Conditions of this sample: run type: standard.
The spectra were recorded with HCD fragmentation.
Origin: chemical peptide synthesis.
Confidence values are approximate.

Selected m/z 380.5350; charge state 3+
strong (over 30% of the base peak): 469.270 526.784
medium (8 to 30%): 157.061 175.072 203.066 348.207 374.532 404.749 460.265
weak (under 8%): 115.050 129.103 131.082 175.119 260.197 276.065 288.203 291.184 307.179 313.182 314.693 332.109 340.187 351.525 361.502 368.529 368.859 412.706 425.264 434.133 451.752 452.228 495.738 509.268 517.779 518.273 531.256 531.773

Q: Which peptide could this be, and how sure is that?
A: SDELNRHLR
Estimated probability: 99%

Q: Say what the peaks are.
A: 175.12 y1 +R, 288.20 y2 +L, 425.26 y3 +H, 291.18 y4 2+ +R, 348.21 y5 2+ +N, 404.75 y6 2+ +L, 469.27 y7 2+ +E, 313.18 y7 3+, 526.78 y8 2+ +D, 351.53 y8 3+, 203.07 b2 +SD, 332.11 b3 +E, 460.27 y7-H2O 2+, 517.78 y8-H2O 2+, 518.27 y8-NH3 2+, 175.07 a2, 374.53 precursor-H2O 3+